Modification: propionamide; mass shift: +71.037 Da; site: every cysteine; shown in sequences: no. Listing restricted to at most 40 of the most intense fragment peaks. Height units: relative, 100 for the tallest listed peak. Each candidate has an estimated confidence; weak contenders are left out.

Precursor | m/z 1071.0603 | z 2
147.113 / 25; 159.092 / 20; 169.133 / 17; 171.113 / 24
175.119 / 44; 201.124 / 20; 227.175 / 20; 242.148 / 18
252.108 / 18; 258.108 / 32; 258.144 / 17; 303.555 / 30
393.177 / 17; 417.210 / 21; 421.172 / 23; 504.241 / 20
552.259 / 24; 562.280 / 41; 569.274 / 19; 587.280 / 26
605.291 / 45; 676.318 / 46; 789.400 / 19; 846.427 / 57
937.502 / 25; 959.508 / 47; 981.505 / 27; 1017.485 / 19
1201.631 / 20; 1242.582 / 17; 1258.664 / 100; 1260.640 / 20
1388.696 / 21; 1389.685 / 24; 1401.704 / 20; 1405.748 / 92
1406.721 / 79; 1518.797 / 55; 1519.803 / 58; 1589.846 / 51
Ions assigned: y1 = 147.113; y4 = 562.280; y5 = 676.318; y6 = 789.400; y7 = 846.427; y8 = 959.508; y10 = 1201.631; y11 = 1258.664; y12 = 1405.748; y13 = 1518.797; y14 = 1589.846; b5 = 552.259; y12-NH3 = 1388.696; b3-H2O = 258.108; b4-H2O = 421.172; b6-H2O = 605.291; int(LG) = 171.113; int(IL) = 227.175; int(NH) = 252.108; y13 iso1 = 1519.803
Possible sequences:
- TSSYLALFGEILGLNHFMK - 0.99
Monoisotopic mass: 2140.1027 Da; Precursor error: +1.6 ppm; Intensity explained: 62%; Backbone bonds with an ion: 11 of 18; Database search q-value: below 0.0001; Source protein: Arylacetamide deacetylase (AADAC, Q0P5B7); Protein positions: 42-60; Protein's organism: Bos taurus; Neutral mass: 2140.106 Da; Order not shown by the fragments: T1-L5, E10-I11, H16-M18

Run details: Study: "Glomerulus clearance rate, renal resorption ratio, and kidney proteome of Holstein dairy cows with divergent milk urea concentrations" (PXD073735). The biological material was derived from Bos taurus. Conditions of this sample: strain: German Holstein; material: kidney cortex and medulla; medium: total mixed ration, 15% crude protein. The proteins underwent trypsin digestion. Spectrometer: Q Exactive HF.